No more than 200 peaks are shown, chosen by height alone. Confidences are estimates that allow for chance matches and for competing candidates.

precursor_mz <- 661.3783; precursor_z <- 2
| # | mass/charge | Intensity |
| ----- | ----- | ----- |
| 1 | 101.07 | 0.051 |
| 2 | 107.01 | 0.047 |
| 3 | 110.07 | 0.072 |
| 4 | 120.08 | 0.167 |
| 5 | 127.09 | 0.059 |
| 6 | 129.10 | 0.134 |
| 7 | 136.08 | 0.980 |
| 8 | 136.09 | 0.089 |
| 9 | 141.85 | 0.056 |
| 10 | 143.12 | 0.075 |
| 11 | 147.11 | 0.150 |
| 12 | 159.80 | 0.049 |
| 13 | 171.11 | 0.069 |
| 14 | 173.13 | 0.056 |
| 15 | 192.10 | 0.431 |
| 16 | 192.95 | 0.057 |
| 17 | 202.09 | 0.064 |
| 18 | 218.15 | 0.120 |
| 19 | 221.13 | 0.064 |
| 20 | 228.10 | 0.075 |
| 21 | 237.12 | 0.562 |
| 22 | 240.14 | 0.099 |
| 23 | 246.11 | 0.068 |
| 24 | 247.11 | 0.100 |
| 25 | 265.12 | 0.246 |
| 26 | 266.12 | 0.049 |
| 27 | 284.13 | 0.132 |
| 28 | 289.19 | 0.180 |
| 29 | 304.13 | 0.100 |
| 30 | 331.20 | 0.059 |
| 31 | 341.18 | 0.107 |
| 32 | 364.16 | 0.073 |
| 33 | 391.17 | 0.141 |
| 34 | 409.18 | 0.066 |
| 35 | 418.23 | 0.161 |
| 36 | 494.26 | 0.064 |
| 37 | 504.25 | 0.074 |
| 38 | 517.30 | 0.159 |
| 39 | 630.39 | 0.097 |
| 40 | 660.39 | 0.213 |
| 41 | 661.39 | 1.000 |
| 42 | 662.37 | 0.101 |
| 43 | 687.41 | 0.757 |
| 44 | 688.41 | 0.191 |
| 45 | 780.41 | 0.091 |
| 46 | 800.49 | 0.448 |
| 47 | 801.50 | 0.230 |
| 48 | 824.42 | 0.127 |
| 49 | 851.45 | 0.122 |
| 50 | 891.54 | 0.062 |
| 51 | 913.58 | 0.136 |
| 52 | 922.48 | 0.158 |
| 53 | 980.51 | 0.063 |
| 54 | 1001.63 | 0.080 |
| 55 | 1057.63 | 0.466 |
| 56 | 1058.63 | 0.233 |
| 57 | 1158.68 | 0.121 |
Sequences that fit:
1) YTGSLIGLVEAAK - 99%
PTMs: none
Calculated monoisotopic mass: 1320.7289 Da
Precursor error: +9.9 ppm
Source protein: Mitochondrial carrier protein LEU5 (LEU5, P38702)
Species: Saccharomyces cerevisiae
Measured neutral mass: 1320.742 Da
Stretches of unproven order: G3-S4
Annotated peaks: 129.10: y1-H2O | 136.08: imm. Y | 143.12: int. IG-CO | 147.11: y1 | 171.11: int. IG | 218.15: y2 | 228.10: int. TGS-H2O | 237.12: a2 | 246.11: int. TGS | 247.11: b2-H2O | 265.12: b2 | 266.12: b2 13C | 289.19: y3 | 304.13: b3-H2O | 391.17: b4-H2O | 409.18: b4 | 418.23: y4 | 504.25: b5-H2O | 517.30: y5 | 630.39: y6 | 687.41: y7 | 688.41: y7 13C | 800.49: y8 | 801.50: y8 13C | 913.58: y9 | 1057.63: y11 | 1058.63: y11 13C | 1158.68: y12

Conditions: The biological material was derived from Saccharomyces cerevisiae. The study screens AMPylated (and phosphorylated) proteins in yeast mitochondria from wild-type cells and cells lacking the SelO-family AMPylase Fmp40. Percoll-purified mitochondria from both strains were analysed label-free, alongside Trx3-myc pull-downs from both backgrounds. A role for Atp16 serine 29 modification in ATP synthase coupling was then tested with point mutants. The sample: material: mitochondria; genotype: wild type; method: Orbitrap Exploris 480, DDA positive mode. Digestion protease: trypsin. The technique used to fragment the peptides was HCD.